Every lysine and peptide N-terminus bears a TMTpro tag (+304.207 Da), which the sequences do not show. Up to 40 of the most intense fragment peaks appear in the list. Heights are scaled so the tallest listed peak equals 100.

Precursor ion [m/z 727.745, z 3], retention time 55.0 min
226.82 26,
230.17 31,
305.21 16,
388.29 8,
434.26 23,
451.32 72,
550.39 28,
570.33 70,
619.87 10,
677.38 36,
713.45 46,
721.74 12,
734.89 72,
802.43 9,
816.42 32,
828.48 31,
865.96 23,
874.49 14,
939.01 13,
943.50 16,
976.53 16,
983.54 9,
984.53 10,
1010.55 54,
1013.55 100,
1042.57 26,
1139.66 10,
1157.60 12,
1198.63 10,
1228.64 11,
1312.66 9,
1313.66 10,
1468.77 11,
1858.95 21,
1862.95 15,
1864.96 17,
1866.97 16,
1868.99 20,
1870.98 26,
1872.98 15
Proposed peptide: ESKADVDDYVK
Confidence in the match: 99%
Modifications: only the fixed ones
Bonds covered: 9 of 10
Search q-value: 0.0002
Source protein: Small ribosomal subunit protein bS1 (rpsA, Q6MP05)
Position in protein: 559-569
Order not fixed by the main ion series: S2-K3
Identified fragments: 734.89 -> b(8)^2, 451.32 -> y(1), 570.33 -> b(5)^2, 713.45 -> y(3), 677.38 -> b(7)^2, 816.42 -> b(9)^2, 828.48 -> y(4), 550.39 -> y(2), 1042.57 -> y(6), 865.96 -> b(10)^2, 434.26 -> b(1), 305.21 -> tag ion, 943.50 -> y(5), 874.49 -> y(10)^2, 721.74 -> p-H2O^3, 1157.60 -> y(7), 1228.64 -> y(8), 1468.77 -> b(8), 619.87 -> b(6)^2, 1139.66 -> b(5)

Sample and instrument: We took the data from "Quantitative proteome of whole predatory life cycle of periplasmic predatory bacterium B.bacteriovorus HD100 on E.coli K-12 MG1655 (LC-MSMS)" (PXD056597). Sampled organism(s): Bdellovibrio bacteriovorus HD100. Recorded for this sample: strain: HD100 and K-12 MG1655; material: cell pellet; genotype: wild type; medium: Ca/HEPES buffer. Protein cleavage by trypsin. Note that the instrument was Orbitrap Fusion Lumos.